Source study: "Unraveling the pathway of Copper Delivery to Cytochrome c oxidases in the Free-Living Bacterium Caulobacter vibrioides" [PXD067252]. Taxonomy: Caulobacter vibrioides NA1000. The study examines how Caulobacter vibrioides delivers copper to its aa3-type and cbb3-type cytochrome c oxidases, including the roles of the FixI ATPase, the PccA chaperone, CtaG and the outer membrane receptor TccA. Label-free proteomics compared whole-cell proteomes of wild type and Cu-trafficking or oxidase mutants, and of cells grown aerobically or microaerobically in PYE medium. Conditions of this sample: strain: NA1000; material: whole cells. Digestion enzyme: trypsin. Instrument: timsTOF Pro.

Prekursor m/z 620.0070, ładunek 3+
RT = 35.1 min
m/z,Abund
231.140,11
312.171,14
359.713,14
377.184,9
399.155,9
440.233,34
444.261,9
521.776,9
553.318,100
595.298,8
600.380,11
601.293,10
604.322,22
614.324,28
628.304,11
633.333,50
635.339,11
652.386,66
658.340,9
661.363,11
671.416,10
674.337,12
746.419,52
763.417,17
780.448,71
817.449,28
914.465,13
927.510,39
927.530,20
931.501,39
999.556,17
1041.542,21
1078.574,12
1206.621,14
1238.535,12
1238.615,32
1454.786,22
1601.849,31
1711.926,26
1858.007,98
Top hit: KQFGTAIANFQVLQHR
Probability: 99%
Mods: none
Calculated mass: 1857.0009 Da
Bond coverage: 10 of 15
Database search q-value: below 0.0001
From protein: Acyl-CoA dehydrogenase, short-chain specific (CCNA_01369, A0A0H3C7X5)
Order taken from the database: K1-Q2, G4-A6, Q14-R16
Peak annotations: y3 = 440.233, y4 = 553.318, y5 = 652.386, y6 = 780.448, y7 = 927.510, y8 = 1041.542, y13 = 1454.786, y14 = 1601.849, b6 = 633.333, b7 = 746.419, b8 = 817.449, b9 = 931.501, b10 = 1078.574, b11 = 1206.621, y6-NH3 = 763.417, y15-H2O = 1711.926, b9-NH3 = 914.465, b11-NH3 2+ = 595.298, p-NH3 3+ = 614.324, p = 1858.007